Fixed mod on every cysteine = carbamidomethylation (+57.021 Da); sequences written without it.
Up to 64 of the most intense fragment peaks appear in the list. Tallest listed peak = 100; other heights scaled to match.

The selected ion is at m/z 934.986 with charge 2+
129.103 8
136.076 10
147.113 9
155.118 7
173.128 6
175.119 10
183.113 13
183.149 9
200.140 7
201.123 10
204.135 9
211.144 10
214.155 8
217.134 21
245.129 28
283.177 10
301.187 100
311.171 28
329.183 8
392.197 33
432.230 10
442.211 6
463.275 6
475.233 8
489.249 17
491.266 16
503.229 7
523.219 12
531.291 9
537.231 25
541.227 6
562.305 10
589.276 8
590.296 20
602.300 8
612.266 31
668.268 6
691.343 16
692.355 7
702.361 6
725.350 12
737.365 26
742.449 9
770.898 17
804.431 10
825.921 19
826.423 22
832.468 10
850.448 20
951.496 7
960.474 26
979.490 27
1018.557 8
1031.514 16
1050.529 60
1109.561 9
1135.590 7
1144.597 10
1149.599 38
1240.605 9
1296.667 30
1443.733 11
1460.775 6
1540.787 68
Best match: LSQPFFVAEIFTGMPGK
Chance of being right: 99%
Chemical formula: C89H133N19O23S | Matched intensity: 68% | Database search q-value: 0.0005 | Observed mass: 1867.957 Da
Ion assignments:
ion	m/z
y1 +K	147.11
y2 +G	204.14
y3 +P	301.19
y4 +M	432.23
y5 +G	489.25
y6 +T	590.30
y7 +F	737.37
y8 +I	850.45
y9 +E	979.49
y10 +A	1050.53
y11 +V	1149.60
y12 +F	1296.67
y13 +F	1443.73
y14 +P	1540.79
y14(2+)	770.90
b2 +LS	201.12
b3 +Q	329.18
y1-H2O	129.10
y3-H2O	283.18
y15-H2O(2+)	825.92
b2-H2O	183.11
b3-H2O	311.17
b6-H2O	702.36
a2	173.13
int. PF-CO	217.13
int. PF	245.13
int. PFF	392.20
int. PFFV	491.27
int. PFFVA	562.31
int. PFFVAE	691.34
y15-H2O(2+)+i	826.42

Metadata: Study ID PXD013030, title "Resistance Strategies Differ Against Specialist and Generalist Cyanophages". Recorded for this sample: organism: Synechococcus; treatment: cyanophage infection. Protein cleavage by trypsin. Mass spectrometer Q Exactive, fragmentation HCD.